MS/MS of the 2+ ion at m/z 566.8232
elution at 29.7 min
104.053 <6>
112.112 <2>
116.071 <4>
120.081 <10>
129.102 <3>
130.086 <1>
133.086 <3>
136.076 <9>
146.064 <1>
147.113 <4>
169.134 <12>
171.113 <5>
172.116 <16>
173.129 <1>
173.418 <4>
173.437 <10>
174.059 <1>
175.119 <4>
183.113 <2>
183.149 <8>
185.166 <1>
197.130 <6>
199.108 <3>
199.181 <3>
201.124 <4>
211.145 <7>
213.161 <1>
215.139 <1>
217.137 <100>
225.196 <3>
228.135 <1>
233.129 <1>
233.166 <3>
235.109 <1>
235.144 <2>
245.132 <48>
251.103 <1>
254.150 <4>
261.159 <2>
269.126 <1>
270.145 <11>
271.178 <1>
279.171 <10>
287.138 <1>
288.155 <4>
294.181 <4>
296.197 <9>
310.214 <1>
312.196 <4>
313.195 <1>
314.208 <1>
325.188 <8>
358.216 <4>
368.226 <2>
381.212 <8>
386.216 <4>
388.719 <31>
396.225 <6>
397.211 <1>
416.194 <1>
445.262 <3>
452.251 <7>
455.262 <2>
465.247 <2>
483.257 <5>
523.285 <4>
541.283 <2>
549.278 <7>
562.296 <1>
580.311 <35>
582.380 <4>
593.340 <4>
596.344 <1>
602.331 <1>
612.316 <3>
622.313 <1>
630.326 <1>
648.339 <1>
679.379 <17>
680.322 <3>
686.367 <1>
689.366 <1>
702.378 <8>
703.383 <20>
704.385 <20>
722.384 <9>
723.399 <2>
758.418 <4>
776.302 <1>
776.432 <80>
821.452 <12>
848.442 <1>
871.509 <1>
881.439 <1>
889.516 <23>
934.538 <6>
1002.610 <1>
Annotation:
  175.119 y1
  593.340 y5
  722.384 y6
  821.452 y7
  934.538 y8
  199.108 b2
  312.196 b3
  294.181 b3-H2O
  171.113 a2
  120.081 imm F
Putative peptide: TPIVEFLGTR
Probability: 60%
Other candidates: something else (prob. 40%)
Observed mass: 1131.632 Da

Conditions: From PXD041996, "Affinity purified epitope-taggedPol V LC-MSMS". Taxonomy: Arabidopsis thaliana. Conditions of this sample: strain: T87 cell line; material: cultured cells; genotype: stably expressing 3xFLAG-10xHis-NRPE1 and GFP; extract: anti-FLAG affinity purified Pol V complex; medium: JPL3 medium. Digestion protease: trypsin. Acquisition: HCD on Q Exactive.